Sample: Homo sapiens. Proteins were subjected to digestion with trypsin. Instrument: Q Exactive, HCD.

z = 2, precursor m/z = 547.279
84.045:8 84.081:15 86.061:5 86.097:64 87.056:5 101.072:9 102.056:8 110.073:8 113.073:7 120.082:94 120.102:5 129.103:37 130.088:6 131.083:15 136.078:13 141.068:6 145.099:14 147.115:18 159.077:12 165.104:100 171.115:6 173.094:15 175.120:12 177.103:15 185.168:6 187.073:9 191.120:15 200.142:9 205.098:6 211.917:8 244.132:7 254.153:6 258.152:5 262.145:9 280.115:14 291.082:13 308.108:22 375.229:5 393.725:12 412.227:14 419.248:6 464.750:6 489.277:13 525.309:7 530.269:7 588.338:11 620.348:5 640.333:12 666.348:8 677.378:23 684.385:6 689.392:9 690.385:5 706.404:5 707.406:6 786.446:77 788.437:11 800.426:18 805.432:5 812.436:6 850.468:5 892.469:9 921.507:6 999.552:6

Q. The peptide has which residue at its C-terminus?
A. It is lysine (K).

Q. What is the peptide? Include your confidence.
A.
  FC(cam)PTVNLDK	99%

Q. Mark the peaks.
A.
  84.081 immonium K-NH3
  86.097 immonium L/I
  87.056 immonium N
  120.082 immonium F
  129.103 y1-H2O
  130.088 y1-NH3
  147.115 y1
  244.132 y2-H2O
  262.145 y2
  280.115 a2
  308.108 b2
  375.229 y3
  393.725 y7++
  412.227 internal PTVN
  489.277 y4
  525.309 internal PTVNL
  588.338 y5
  689.392 y6
  786.446 y7

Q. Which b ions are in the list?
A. b2.

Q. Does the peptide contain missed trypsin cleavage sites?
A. The peptide contains none.

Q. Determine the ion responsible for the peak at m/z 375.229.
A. Peak at m/z 375.229, assigned y3: the last 3 residues (LDK), charge 1+.

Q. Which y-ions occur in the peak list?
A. y1, y2, y3, y4, y5, y6 and y7.